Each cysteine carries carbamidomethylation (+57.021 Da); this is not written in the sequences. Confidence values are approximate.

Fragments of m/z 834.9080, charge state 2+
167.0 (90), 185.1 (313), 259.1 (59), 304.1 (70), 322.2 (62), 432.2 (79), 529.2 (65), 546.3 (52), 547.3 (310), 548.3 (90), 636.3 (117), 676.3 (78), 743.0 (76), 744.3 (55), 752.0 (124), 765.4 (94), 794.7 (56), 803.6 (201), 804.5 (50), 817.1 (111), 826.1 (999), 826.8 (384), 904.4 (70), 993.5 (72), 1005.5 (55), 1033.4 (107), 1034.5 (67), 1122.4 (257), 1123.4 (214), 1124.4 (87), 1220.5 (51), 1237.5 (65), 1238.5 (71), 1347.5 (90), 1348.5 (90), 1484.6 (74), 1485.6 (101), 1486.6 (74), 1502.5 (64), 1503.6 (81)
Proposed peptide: R[+10.0083]K[+8.0142]EDEVEEWQHR[+10.0083], 99%
Molecular formula: C51[13C]18H105N13[15N]10O24
Mass error: +0.3 ppm
Explained intensity: 73%
Source protein: Ezrin (EZR, P15311)
Position in protein: 437-448
Organism: Homo sapiens
Precursor neutral mass: 1667.801 Da
Labelled peaks: y1 185.1, y2 322.2, y4 636.3, y5 765.4, y7 993.5, y8 1122.4, y9 1237.5, y11 1502.5, y11(2+) 752.0, b4 547.3, b5 676.3, b7 904.4, b8 1033.4, b10 1347.5, y1-H2O 167.0, y2-H2O 304.1, y9-NH3 1220.5, y10-H2O 1348.5, y11-NH3 1485.6, b4-H2O 529.2, a8 1005.5, p-H2O(2+) 826.1, b4 13C 548.3, b8 13C 1034.5, y8 13C 1123.4, y11-NH3 13C 1486.6

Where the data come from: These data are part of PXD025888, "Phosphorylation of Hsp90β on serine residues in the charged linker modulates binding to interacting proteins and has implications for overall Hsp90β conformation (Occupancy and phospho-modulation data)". Organism: Homo sapiens. Spectra were acquired on Orbitrap Fusion. Fragments were measured at unit resolution, so match them within 0.5 m/z.